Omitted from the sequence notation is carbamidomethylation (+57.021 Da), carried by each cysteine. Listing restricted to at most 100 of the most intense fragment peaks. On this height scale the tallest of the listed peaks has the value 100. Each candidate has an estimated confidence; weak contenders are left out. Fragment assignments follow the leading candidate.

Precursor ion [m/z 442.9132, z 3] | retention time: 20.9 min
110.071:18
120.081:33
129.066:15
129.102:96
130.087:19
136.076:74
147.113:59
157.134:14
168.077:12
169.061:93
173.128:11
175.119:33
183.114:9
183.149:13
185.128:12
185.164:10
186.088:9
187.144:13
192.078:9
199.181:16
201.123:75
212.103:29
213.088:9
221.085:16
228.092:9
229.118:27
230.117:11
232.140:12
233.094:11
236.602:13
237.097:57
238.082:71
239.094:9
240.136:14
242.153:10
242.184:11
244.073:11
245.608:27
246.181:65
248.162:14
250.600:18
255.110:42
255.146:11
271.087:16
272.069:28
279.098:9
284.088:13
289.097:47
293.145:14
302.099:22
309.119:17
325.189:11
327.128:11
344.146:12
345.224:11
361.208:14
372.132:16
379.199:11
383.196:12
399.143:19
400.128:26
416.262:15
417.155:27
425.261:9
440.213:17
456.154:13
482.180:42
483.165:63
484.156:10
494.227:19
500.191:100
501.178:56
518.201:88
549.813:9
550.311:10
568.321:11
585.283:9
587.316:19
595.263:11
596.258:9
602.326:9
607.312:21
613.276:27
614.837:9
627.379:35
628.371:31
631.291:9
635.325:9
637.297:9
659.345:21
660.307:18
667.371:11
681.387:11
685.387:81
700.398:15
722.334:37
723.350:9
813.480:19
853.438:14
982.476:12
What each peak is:
* 129.102 = y1-H2O+
* 685.387 = y7+
* 201.123 = a2+
* 246.181 = y2+
* 147.113 = y1+
* 628.371 = y6+
* 229.118 = b2+
* 130.087 = y1-NH3+
* 813.480 = y8+
* 853.438 = b9+
* 361.208 = y3+
* 667.371 = y7-H2O+
* 550.311 = y11++ 13C
* 549.813 = y11++
Possible identities: {"VEGDLKGPGIDVK": "firm, 99%"}
Chemical formula: C58H99N15O20; Calculated mass: 1325.7191 Da; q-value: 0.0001; Source protein: AHNAK nucleoprotein (AHNAK, A0A3Q1NE82); Neutral mass: 1325.718 Da; Order taken from the database: V1-E2, G3-L5, P8-G9

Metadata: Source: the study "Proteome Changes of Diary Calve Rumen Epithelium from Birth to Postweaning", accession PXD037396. Source species: Bos taurus. Recorded for this sample: strain: Holstein; material: rumen epithelium. Cleavage enzyme: trypsin. Instrument and fragmentation method: Q Exactive HF, HCD.